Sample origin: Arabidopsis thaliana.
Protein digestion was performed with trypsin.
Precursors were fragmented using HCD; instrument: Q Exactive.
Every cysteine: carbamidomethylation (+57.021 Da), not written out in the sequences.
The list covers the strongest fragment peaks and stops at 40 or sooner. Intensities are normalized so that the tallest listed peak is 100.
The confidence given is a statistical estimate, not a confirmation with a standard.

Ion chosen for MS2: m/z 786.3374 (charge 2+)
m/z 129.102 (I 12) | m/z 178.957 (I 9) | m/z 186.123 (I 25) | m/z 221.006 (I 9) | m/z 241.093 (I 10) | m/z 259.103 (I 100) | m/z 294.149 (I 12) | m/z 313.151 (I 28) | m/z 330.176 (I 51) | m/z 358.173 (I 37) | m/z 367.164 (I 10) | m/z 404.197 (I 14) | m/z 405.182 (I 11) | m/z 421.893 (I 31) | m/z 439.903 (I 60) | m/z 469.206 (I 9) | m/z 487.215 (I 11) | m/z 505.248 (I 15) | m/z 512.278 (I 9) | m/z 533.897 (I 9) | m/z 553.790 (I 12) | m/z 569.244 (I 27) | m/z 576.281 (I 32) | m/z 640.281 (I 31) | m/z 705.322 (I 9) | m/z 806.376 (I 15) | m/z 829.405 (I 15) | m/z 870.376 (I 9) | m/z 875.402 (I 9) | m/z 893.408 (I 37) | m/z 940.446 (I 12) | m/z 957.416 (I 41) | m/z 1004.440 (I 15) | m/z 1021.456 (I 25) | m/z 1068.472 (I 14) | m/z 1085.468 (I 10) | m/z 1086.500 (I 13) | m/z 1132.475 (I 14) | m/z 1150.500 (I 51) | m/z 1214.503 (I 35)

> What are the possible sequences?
{"GSNVEQSTEAM(+15.99)QM(+15.99)K": "99%"}

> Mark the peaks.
{"y1-18": 129.102, "b3-18": 241.093, "b3": 259.103, "y2": 294.149, "a4": 330.176, "b4": 358.173, "y3-18": 404.197, "y3-17": 405.182, "b5-18": 469.206, "b5": 487.215, "y4-64": 505.248, "y4": 569.244, "y5-64": 576.281, "y5": 640.281, "y6-64": 705.322, "y7-64": 806.376, "y7": 870.376, "y8-64": 893.408, "y8": 957.416, "y9": 1085.468, "b11-18": 1132.475, "y10-64": 1150.500, "y10": 1214.503}